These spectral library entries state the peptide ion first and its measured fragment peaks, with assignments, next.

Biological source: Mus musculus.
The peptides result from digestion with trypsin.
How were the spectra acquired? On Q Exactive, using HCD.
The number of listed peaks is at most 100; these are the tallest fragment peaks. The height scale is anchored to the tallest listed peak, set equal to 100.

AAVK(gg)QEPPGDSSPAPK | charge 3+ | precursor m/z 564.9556
129.1020;24 [y1-H2O] | 143.0809;25 [b2] | 147.1121;7 [y1] | 175.1185;7 | 187.0713;14 | 226.1199;7 | 226.1549;7 [y2-H2O] | 242.1486;8 [b3] | 244.1655;44 [y2] | 271.1385;19 |
371.2011;8 [b6++] | 412.2529;24 [y4] | 428.2124;56 [y9++] | 476.7410;100 [y10++] | 500.2447;32 [int. K(gg)QE] | 503.2417;10 | 586.3159;8 [y6] | 599.3090;9 [int. VK(gg)QE] | 709.3124;14 | 726.3606;8 [y13++] |
731.4191;11 | 741.3817;22 [b6] | 745.3721;25 | 758.3716;50 [y8] | 855.4175;91 [y9] | 952.4743;49 [y10]
Estimated probability: 99%

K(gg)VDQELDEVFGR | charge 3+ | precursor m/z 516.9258
110.0714;43 | 112.0868;3 [Imm-R-NH3] | 115.0502;6 | 116.0706;3 | 120.0807;51 [Imm-F] | 129.0657;3 | 129.1022;23 | 130.0497;3 | 130.0650;8 | 130.0862;6 |
131.1177;7 | 133.0613;3 | 136.0755;30 | 141.1020;7 | 143.1177;19 | 147.0435;2 | 147.1124;8 | 155.1174;2 | 157.1085;3 [y1-H2O] | 157.1335;2 |
158.0918;7 [y1-NH3] | 159.0915;9 | 171.1131;2 | 173.1281;2 | 174.0552;3 | 175.1187;30 [y1] | 177.1017;10 [int. FG-CO] | 182.0807;3 | 183.1127;9 | 185.0556;2 |
185.1642;2 | 197.1279;8 | 199.0709;3 | 199.1806;3 | 201.1230;37 [int. LD-CO] | 205.0973;4 [int. FG] | 215.1143;7 [y2-NH3] | 217.0818;9 [int. DE-CO] | 219.1483;3 | 225.1228;2 |
227.0665;3 [int. DE-H2O] | 229.1170;16 [int. LD] | 232.1403;24 [y2] | 239.6414;2 [y4++] | 241.0809;2 | 242.1490;3 | 244.0922;9 [int. DQ] | 245.0767;21 [int. DE] | 246.1559;10 | 271.1150;10 |
293.1177;2 | 296.1511;4 | 298.1395;2 | 314.2180;11 [a2] | 324.1453;8 | 338.1826;6 | 340.1525;4 | 342.2135;12 [b2] | 344.1437;3 [int. DEV] | 349.1594;3 [b5-NH3++] |
355.1611;2 | 356.1109;6 | 357.1782;3 | 358.1680;3 | 359.2398;2 | 362.1820;9 [y3-NH3] | 373.1345;3 [int. DQE] | 379.2082;78 [y3] | 400.2292;3 | 409.2198;6 |
431.7141;11 | 432.2077;3 | 457.2397;9 [b3] | 478.2769;55 [y4] | 487.1772;3 | 509.2583;2 | 523.2639;2 | 568.2655;5 | 585.2968;21 [b4] | 589.3080;14 [y5-H2O] |
607.3185;46 [y5] | 612.7919;3 | 686.3442;8 [a5] | 696.3266;3 [b5-H2O] | 697.3157;12 [b5-NH3] | 704.3348;9 [y6-H2O] | 714.3397;65 [b5] | 722.3450;100 [y6] | 728.8074;2 | 731.7041;3 |
735.3445;3 | 752.3721;2 | 827.4324;3 [b6] | 835.4318;9 [y7] | 863.4009;7 | 880.4283;3 | 895.5319;2 | 942.4487;11 [b7] | 943.4639;2 | 1071.4937;9 [b8]
Estimated probability: 99%

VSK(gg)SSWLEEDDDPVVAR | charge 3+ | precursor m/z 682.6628
159.0909;12 [Imm-W] | 159.1123;5 [a2] | 167.0804;2 | 169.1325;6 [int. PV-CO] | 171.1121;2 [int. VA] | 173.1283;1 | 175.1185;14 [y1] | 187.1067;6 [b2] | 195.0762;3 | 197.1284;3 [int. PV] |
199.1069;2 | 207.1122;2 | 213.0862;6 [int. DP] | 229.6373;2 | 231.0608;2 [int. DD] | 241.0820;6 [int. EE-H2O] | 243.1329;6 [int. LE] | 246.1316;2 | 246.1552;16 [y2] | 249.1225;2 |
259.0923;2 [int. EE] | 271.1759;13 [y5++] | 272.1739;2 | 274.1182;2 [int. SW] | 296.1987;2 [int. PVV] | 330.1748;2 [int. SK(gg)] | 342.0913;2 | 345.2238;18 [y3] | 346.0858;2 [int. DDD] | 356.1051;2 |
381.2009;2 | 411.2345;6 [b3-H2O] | 415.2323;2 | 417.2096;3 [int. SK(gg)S] | 429.2480;2 [b3] | 437.7393;2 | 444.2916;8 [y4] | 471.1297;2 | 474.2338;2 [int. SSWL] | 516.2772;2 [b4] |
541.3448;100 [y5] | 599.3234;2 | 603.2972;6 | 604.2881;2 | 639.3115;2 | 656.3738;17 [y6] | 664.2866;6 | 685.9932;3 | 690.3228;3 | 705.6608;2 |
716.3719;6 | 717.3121;2 | 720.1809;2 | 731.7570;2 | 755.3990;3 | 771.3934;22 [y7] | 773.4039;2 | 776.0452;2 | 779.0340;3 | 781.6995;3 |
789.3883;15 [b6] | 818.3847;3 | 845.4196;2 | 850.3632;3 | 861.7386;2 | 884.4562;7 [b7-H2O] | 886.4221;28 [y8] | 902.4792;12 [b7] | 997.4538;7 [y9-H2O] | 1015.4648;29 [y9] |
1031.5034;3 [b8] | 1126.4906;6 [y10-H2O] | 1144.5078;20 [y10]
Estimated probability: 99%